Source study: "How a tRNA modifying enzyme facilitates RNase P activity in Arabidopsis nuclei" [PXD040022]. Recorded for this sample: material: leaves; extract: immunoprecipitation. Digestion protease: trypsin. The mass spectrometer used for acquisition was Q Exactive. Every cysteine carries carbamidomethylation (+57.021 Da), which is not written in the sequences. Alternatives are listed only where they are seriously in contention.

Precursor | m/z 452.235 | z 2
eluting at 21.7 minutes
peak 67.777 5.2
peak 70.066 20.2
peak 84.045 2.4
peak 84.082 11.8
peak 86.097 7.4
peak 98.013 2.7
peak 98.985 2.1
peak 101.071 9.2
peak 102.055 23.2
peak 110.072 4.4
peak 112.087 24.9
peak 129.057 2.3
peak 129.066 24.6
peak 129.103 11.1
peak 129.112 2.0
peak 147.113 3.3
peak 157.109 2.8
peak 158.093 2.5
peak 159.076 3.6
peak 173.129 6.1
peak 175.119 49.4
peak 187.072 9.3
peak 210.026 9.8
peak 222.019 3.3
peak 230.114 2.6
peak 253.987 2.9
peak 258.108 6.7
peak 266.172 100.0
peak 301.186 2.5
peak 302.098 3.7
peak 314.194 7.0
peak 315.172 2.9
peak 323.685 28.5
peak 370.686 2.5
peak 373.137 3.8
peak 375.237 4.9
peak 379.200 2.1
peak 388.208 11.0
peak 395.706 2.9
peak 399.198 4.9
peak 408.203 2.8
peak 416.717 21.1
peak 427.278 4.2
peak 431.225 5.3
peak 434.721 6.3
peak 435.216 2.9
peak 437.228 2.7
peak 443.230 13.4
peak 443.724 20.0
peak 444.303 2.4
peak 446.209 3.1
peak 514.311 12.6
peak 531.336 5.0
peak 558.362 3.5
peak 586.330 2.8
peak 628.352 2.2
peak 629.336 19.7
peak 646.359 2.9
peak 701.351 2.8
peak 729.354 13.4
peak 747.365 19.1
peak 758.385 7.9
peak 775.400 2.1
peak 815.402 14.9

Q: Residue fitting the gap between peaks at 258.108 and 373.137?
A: That is a gap of 115.029, so it matches aspartate (D) (residue mass 115.027).

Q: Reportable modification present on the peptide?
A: No modifications to list.

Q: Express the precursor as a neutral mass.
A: Taking the proton mass 1.00728 off the m/z and then multiplying by 2 gives 902.455 Da.

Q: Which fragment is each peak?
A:
175.12  y1
444.30  y3
531.34  y4
266.17  y4²⁺
646.36  y5
323.69  y5²⁺
775.40  y6
388.21  y6²⁺
416.72  y7²⁺
129.07  b2
258.11  b3
373.14  b4
729.35  b7
157.11  y1-H2O
158.09  y1-NH3
314.19  y2-NH3
427.28  y3-NH3
514.31  y4-NH3
628.35  y5-H2O
629.34  y5-NH3
315.17  y5-NH3²⁺
758.39  y6-NH3
379.20  y6-H2O²⁺
815.40  y7-NH3
408.20  y7-NH3²⁺
101.07  a2
230.11  a3
443.23  precursor-H2O²⁺
443.72  precursor-NH3²⁺
159.08  internal-GE-CO
187.07  internal-GE
302.10  internal-GED
84.05  Imm-E-H2O
86.10  Imm-L/I
102.06  Imm-E
112.09  Imm-R-NH3

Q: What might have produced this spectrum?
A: AGEDSLRR
Certainty: 99%

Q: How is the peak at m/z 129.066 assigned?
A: The ion observed at m/z 129.066 is b2. It represents the first 2 residues (AG), charge 1+.

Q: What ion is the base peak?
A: m/z 266.172: y4²⁺, the last 4 residues (SLRR), charge 2+.